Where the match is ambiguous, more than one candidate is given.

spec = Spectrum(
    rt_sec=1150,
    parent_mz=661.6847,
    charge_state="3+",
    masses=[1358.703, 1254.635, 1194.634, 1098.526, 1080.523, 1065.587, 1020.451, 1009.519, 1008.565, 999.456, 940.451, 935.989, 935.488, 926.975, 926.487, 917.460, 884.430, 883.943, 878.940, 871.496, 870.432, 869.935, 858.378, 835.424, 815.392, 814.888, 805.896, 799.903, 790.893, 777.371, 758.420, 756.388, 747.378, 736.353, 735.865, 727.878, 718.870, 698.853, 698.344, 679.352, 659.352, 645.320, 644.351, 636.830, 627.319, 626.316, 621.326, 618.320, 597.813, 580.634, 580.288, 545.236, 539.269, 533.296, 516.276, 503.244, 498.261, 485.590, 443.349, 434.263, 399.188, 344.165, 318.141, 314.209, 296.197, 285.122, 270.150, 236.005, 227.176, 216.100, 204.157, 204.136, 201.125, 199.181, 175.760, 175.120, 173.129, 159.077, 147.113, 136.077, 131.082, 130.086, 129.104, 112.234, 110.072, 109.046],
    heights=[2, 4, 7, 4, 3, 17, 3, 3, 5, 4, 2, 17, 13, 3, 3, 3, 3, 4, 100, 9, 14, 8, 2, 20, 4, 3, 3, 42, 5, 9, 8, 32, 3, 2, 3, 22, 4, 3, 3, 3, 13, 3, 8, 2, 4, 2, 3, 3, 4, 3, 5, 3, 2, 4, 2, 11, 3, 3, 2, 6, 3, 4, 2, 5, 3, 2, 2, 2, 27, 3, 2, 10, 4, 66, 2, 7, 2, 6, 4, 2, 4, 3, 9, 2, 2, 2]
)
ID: ILSASGPYEGHLVRPSDGK (near certain, 99%)
Chemical formula: C87H139N25O28
Calculated monoisotopic mass: 1982.0221 Da
Precursor error: +5.1 ppm
Backbone bonds with an ion: 15 of 18
Peak labels:
147.113: y(1)
204.136: y(2)
503.244: y(5)
659.352: y(6)
758.420: y(7)
1008.565: y(9)
1065.587: y(10)
533.296: y(10)^2
1194.634: y(11)
597.813: y(11)^2
679.352: y(12)^2
727.878: y(13)^2
756.388: y(14)^2
799.903: y(15)^2
835.424: y(16)^2
878.940: y(17)^2
935.488: y(18)^2
227.176: b(2)
314.209: b(3)
129.104: y(1)-H2O
130.086: y(1)-NH3
718.870: y(13)-H2O^2
747.378: y(14)-H2O^2
790.893: y(15)-H2O^2
869.935: y(17)-H2O^2
870.432: y(17)-NH3^2
926.975: y(18)-NH3^2
296.197: b(3)-H2O
199.181: a(2)
131.082: int(SA-CO)
159.077: int(SA)
173.129: int(LS-CO)
201.125: int(LS)
216.100: int(ASG)
110.072: imm(H)
136.077: imm(Y)
935.989: y(18)^2 13C

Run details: Sample from Desulfofundulus sp. TPOSR. Conditions of this sample: strain: TPOSR (DSM 110707); genome: GCF_011393055.1; material: cells; treatment: lactate (20 mM) as electron donor; time: mid-exponential phase. Digestion protease: trypsin. Measured on Orbitrap Exploris 480 (HCD).